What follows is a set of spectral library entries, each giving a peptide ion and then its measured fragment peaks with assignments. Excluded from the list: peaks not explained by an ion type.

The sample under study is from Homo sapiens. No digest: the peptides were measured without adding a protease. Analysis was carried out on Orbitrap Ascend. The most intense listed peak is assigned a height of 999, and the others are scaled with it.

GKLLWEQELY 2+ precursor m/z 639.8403
1097.601, 503 b9
1069.605, 101 a9
984.515, 999 b8
966.502, 91 b8-18
855.473, 121 b7
727.416, 105 b6
598.376, 202 b5
573.231, 100 internal-WEQE
412.293, 233 b4
316.129, 120 internal-WE
299.208, 95 b3
295.166, 192 y2
281.198, 144 b3-18
258.108, 83 internal-EQ
240.099, 107 internal-EQ-18
186.124, 236 b2
182.082, 567 y1
159.092, 145 Imm-W
136.076, 557 Imm-Y
Match confidence: 0.99

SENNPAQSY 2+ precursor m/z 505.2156
741.318, 232 b7
596.230, 204 b6-17
565.262, 429 y5
547.252, 212 y5-18
445.167, 344 b4
297.156, 415 internal-PAQ
269.114, 892 y2
217.082, 238 b2
189.087, 388 a2
182.081, 888 y1
136.076, 999 Imm-Y
Match confidence: 0.99

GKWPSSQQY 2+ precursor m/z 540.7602
899.434, 768 b8
895.397, 829 y7
882.416, 157 b8-17
881.434, 120 b8-18
878.371, 432 y7-17
771.375, 390 b7
754.358, 125 b7-17
753.370, 145 b7-18
709.316, 800 y6
692.290, 259 y6-17
643.325, 117 b6
625.307, 116 b6-18
528.242, 221 internal-PSSQQ
469.257, 137 b4
421.172, 121 y3-17
400.183, 132 internal-PSSQ
386.193, 143 b7^2
372.204, 732 b3
354.193, 203 b3-18
310.139, 223 y2
293.114, 429 y2-17
292.130, 564 y2-18
186.124, 999 b2
182.082, 828 y1
159.092, 166 Imm-W
136.076, 661 Imm-Y
Match confidence: 0.99

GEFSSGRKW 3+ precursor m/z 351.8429
867.447, 202 y7
720.379, 999 y6
703.355, 44 y6-17
633.347, 729 y5
615.340, 58 y5-18
546.315, 149 y4
489.744, 33 y8-18^2
429.257, 59 internal-SGRK
334.142, 660 b3
301.163, 30 internal-SGR
235.108, 45 internal-FS
207.113, 181 internal-FS-28
187.071, 53 b2
159.092, 176 Imm-W
159.077, 170 a2
120.081, 748 Imm-F
Match confidence: 0.99